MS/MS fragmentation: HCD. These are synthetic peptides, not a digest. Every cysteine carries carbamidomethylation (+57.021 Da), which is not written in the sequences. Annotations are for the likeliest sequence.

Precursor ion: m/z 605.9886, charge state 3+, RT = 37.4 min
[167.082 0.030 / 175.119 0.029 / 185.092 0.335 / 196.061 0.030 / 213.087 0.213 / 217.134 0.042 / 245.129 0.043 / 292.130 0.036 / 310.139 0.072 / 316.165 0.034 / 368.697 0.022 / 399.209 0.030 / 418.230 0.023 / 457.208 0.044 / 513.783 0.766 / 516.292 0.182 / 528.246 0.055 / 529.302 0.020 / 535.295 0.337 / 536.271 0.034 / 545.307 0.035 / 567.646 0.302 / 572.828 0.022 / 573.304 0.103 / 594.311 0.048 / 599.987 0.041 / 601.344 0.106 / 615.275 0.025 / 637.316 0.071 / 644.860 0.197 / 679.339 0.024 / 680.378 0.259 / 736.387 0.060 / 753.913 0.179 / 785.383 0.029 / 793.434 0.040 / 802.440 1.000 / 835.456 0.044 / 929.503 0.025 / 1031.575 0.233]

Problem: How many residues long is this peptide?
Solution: 17 amino acid residues.

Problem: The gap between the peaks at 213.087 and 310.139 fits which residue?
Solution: Spacing 97.052 -> proline (P), residue mass 97.053.

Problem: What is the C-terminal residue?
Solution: The residue is arginine (R).

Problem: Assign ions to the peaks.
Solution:
175.119 → y1
185.092 → a2
213.087 → b2
217.134 → internal PF-CO
245.129 → internal PF
292.130 → b3-H2O
310.139 → b3
316.165 → internal PFA
368.697 → y6(2+)
399.209 → y3
418.230 → y7(2+)
457.208 → b4
516.292 → y9(2+)
528.246 → b5
535.295 → y15(3+)
536.271 → y4
567.646 → y16(3+)
572.828 → y10(2+)
573.304 → internal PFASGL
599.987 → p-H2O(3+)
601.344 → y11(2+)
615.275 → b6
637.316 → y5
644.860 → y12(2+)
680.378 → y13(2+)
736.387 → y6
753.913 → y14(2+)
785.383 → b8
793.434 → y15-H2O(2+)
802.440 → y15(2+)
835.456 → y7
1031.575 → y9

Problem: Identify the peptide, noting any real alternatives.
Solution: DPPFASGLPVVVTHSHR (high)